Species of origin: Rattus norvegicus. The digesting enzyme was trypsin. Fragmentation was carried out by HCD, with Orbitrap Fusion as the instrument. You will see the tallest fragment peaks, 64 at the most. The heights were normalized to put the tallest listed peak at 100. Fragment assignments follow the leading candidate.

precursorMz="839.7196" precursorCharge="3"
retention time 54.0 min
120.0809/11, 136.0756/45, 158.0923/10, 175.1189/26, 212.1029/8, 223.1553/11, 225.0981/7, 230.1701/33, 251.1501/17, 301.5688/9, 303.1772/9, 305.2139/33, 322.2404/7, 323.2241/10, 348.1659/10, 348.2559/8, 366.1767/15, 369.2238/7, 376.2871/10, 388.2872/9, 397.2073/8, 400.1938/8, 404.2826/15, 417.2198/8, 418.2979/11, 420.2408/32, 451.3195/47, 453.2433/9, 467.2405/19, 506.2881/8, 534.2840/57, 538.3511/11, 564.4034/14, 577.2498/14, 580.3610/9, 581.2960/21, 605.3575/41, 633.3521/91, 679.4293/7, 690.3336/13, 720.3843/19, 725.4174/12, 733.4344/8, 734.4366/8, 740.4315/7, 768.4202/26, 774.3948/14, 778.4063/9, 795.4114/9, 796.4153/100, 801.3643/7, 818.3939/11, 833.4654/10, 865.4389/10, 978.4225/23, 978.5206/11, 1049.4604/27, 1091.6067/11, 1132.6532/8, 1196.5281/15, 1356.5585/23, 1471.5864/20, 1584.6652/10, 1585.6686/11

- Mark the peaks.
  b4 = 796.4153, b3 = 633.3521, b2 = 534.2840, immonium Y = 136.0756, a3 = 605.3575, cleaved tag = 305.2139, b1 = 420.2408, y8 = 1049.4604, y1 = 175.1189, a4 = 768.4202, y7 = 978.4225, y10 = 1356.5585, b7++ = 581.2960, y11 = 1471.5864, b5++ = 467.2405, internal HL = 251.1501, y9 = 1196.5281, internal HLD = 366.1767, y4 = 577.2498, y5 = 690.3336, internal HL-CO = 223.1553, y6 = 818.3939, y12 13C = 1585.6686, immonium F = 120.0809, y1-NH3 = 158.0923, y12 = 1584.6652, b4-H2O = 778.4063, y2 = 303.1772, y3-NH3 = 400.1938, a2 = 506.2881, y3 = 417.2198, y6-NH3 = 801.3643

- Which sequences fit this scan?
  [TMTpro]-DNVYHLDC[Carbamidomethyl]FAC[Carbamidomethyl]QLC[Carbamidomethyl]NQR
Certainty: firm, 99%

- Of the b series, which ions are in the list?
  b1, b2, b3, b4, b5 and b7.